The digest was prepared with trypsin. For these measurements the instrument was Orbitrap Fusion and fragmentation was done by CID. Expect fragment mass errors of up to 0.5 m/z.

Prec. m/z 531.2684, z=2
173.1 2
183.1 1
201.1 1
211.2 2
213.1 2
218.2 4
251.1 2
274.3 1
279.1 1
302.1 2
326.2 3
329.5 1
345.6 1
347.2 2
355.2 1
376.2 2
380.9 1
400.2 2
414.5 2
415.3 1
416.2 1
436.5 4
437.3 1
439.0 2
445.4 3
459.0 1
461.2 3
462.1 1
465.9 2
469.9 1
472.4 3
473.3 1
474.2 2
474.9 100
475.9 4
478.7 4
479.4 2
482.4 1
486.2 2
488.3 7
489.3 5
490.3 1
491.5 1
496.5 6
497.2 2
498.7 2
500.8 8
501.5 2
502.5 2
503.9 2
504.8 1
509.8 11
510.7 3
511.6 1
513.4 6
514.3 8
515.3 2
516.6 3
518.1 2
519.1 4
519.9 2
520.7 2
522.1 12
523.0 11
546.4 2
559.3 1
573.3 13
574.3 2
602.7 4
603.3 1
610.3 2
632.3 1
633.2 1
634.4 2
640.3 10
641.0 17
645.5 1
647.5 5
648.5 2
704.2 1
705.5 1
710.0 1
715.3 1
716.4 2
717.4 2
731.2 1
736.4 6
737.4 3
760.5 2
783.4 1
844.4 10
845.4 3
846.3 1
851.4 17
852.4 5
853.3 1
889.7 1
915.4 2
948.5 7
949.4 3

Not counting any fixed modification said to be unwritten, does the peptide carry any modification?
No modifications to list.

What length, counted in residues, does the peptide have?
Its length is 9 residues.

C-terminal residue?
Lysine, written K.

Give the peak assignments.
218.2 y2, 326.2 b3, 461.2 a4, 474.9 y8^2+, 522.1 parent-H2O^2+, 573.3 y5, 574.3 y5 iso1, 736.4 y6, 737.4 y6 iso1, 844.4 b7, 845.4 b7 iso1, 851.4 y7, 852.4 y7 iso1, 948.5 y8, 949.4 y8 iso1

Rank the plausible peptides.
LPDYPEEAK, confident

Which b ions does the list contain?
b3 and b7.

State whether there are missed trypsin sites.
Missed sites: 0.